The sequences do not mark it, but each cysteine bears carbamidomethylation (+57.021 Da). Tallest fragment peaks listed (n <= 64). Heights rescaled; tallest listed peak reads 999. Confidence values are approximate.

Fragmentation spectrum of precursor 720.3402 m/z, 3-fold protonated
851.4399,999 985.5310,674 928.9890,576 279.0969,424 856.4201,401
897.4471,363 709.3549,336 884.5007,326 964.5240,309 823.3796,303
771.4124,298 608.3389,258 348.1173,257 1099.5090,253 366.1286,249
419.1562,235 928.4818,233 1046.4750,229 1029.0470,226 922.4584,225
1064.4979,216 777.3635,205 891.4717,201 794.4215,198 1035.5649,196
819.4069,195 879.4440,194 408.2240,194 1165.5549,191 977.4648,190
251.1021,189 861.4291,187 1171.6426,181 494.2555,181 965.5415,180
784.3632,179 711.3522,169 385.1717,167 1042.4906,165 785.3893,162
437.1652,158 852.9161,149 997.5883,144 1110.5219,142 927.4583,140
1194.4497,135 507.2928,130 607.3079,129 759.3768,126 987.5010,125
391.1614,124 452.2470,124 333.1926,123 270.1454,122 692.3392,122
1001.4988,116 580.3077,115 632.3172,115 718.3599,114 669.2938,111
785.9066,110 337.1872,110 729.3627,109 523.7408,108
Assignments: 452.2470 = y4, 580.3077 = y5, 709.3549 = y6, 856.4201 = y7, 927.4583 = y8, 1042.4906 = y9, 1099.5090 = y10, 784.3632 = b7, 897.4471 = b8, 879.4440 = b8-H2O
Putative peptide: SVPHFTDLYGDAFEQAYAK
Match confidence: very high
Next best: none in contention
Chemical formula: C100H139N23O31 | Monoisotopic mass: 2158.0007 Da | Bond coverage: 9 of 18 | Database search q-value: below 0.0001 | Species: Myxococcus xanthus | Precursor neutral mass: 2157.999 Da | Stretches of unproven order: S1-D7, A16-K19

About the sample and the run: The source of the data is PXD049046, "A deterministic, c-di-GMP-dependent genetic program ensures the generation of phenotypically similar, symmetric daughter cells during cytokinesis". The sample was taken from Myxococcus xanthus. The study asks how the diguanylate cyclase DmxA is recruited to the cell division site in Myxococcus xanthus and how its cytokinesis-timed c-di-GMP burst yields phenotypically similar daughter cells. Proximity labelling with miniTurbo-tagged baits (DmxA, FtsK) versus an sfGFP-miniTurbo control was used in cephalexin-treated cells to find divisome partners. Recorded for this sample: material: cells; treatment: biotin 100 µM and cephalexin 35 µg/ml; time: 4 h; medium: 1% CTT liquid medium; extract: streptavidin enrichment of biotinylated proteins, on-bead tryptic digest. The digestion used trypsin. The mass spectrometer used was Orbitrap Exploris 480, with HCD as the fragmentation method.